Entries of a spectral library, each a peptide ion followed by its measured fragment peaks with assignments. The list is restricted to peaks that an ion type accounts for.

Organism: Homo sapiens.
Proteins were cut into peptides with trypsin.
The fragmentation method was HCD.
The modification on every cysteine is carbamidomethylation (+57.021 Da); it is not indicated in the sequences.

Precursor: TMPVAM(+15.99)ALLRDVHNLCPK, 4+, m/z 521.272
147.113 11 y1
205.101 100 a2
226.155 18 y2-H2O
233.096 21 b2
244.165 54 y2
268.165 13 int. PVA
384.694 13 y6++
404.195 25 y3
434.228 28 y7++
463.250 38 y16++++
463.501 17 y16++++ iso1
517.282 12 y4
551.957 14 y14+++
552.295 22 y14+++ iso1
584.979 8 y15+++
617.331 50 y16+++
626.336 10 y10++
631.323 33 y5
682.873 8 y11++
709.886 7 y12-NH3++
718.397 24 y12++
768.383 11 y6
795.433 72 y14-CH4SO++
827.432 86 y14++
876.966 26 y15++
Confidence: 99%

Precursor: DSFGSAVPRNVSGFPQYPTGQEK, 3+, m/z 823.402
175.072 7 a2
203.067 4 b2
226.119 25 int. PQ
276.155 3 y2
292.129 9 int. QY
332.123 14 b3-H2O
384.190 4 int. PTGQ
389.182 12 int. PQY
407.156 8 b4
461.236 11 y4
467.276 4 int. VPRN
513.231 4 int. PTGQE
515.746 10 y9-NH3++
524.259 42 y9++
547.215 9 b6-H2O
562.285 7 y5
565.227 4 b6
641.322 12 y6-H2O
646.286 4 b7-H2O
659.337 100 y6
664.293 6 b7
902.954 55 y16++
933.438 11 y8-NH3
950.458 4 y8
952.488 19 y17++
988.005 17 y18++
1031.518 24 y19++
1047.511 99 y9
1051.520 9 y20-NH3++
1060.037 42 y20++
1133.570 4 y21++
1217.595 4 b12
1251.602 9 y11
1274.610 26 b13
1338.636 4 y12
1393.692 26 a14
1403.668 6 b14-H2O
1404.668 8 b14-NH3
1421.685 52 b14
Confidence: 99%

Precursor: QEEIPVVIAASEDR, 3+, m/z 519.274
102.056 12 immonium E
158.094 6 y1-NH3
175.120 39 y1
258.110 8 b2
290.148 17 y2
296.199 8 int. PVV
370.128 7 b3-NH3
387.153 23 b3
419.191 10 y3
482.227 18 b4-H2O
483.213 9 b4-NH3
500.237 33 b4
506.224 33 y4
577.261 71 y5
597.291 12 b5
648.299 100 y6
678.352 11 b6-H2O
696.360 29 b6
761.382 44 y7
777.413 6 b7-H2O
795.428 38 b7
860.453 12 y8
Confidence: 99%

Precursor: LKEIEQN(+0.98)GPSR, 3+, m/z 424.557
175.119 28 y1
215.139 6 int. EI-CO
225.123 6 int. EI-H2O
240.097 8 int. EQ-H2O
242.186 9 b2
243.135 7 int. EI
258.108 5 int. EQ
262.151 33 y2
353.219 5 b3-H2O
359.204 65 y3
371.229 8 b3
416.224 86 y4
484.316 19 b4
500.272 7 int. KEIE
513.241 6 y5-H2O
531.253 100 y5
613.361 8 b5
642.289 10 y6-NH3
659.314 6 y6
Confidence: 99%

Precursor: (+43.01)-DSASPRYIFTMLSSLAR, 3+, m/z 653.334
136.076 7 immonium Y
175.119 5 y1
201.125 4 int. LS
228.061 8 b2-H2O
246.071 6 b2
246.158 4 y2
299.099 16 b3-H2O
359.238 5 y3
404.140 4 b4
446.270 28 y4
533.306 100 y5
646.387 71 y6
760.410 6 y7-NH3
777.431 37 y7
778.423 31 int. PRYIFT
820.356 16 b7
821.439 17 y14++
878.478 29 y8
900.492 5 y16++
933.443 25 b8
1025.543 24 y9
1080.520 33 b9
1163.550 23 b10-H2O
1181.556 31 b10
1312.599 25 b11
Confidence: 99%